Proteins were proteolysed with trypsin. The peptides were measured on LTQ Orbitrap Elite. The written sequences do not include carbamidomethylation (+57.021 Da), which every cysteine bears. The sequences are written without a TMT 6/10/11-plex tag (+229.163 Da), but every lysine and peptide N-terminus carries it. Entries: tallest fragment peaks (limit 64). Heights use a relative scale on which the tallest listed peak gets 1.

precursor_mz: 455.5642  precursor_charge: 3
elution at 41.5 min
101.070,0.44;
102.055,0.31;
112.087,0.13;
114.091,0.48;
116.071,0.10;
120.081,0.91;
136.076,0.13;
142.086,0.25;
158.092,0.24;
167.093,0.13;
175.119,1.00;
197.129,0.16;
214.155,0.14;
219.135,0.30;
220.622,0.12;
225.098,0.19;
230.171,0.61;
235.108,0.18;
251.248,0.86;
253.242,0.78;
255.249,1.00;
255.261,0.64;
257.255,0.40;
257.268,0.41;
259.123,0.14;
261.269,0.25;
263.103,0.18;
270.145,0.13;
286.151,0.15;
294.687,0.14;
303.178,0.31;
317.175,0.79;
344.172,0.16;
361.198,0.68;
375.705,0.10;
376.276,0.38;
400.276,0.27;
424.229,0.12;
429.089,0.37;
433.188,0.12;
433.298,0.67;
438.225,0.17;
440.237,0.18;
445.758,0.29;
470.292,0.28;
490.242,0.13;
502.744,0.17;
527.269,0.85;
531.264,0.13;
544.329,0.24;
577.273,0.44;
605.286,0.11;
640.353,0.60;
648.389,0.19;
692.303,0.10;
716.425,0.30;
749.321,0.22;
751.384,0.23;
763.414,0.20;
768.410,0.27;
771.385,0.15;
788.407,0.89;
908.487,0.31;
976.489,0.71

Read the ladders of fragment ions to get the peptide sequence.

The neutral mass calculated from the precursor m/z 455.5642 and charge 3+ is 1363.671 Da.

The y-ion series, read from the C-terminus, with a start of 19.018 (water plus a proton):
y1 175.119: +156.101 = R
y2 361.198: +186.079 = W
y3 490.242: +129.044 = E
y4 577.273: +87.031 = S
y5 692.303: +115.030 = D
y6 749.321: +57.018 = G
Going from the last y ion to the whole peptide (MH+): 615.36 = an unresolved gap

Partial sequence: {615.36}GDSEWR.

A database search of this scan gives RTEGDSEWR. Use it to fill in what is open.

(tmt)-RTE accounts for the 615.36 gap (calc. 615.354).
Whole peptide: calculated 1363.668 Da, measured 1363.671.

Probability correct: 99%
Peak assignments: 102.06: immonium E | 112.09: immonium R-NH3 | 158.09: y1-NH3 | 175.12: y1 | 230.17: cleaved tag | 344.17: y2-NH3 | 361.20: y2 | 438.23: b6 2+ | 470.29: b2-NH3 | 490.24: y3 | 502.74: b7 2+ | 577.27: y4 | 692.30: y5 | 749.32: y6 | 771.39: b5-NH3 | 788.41: b5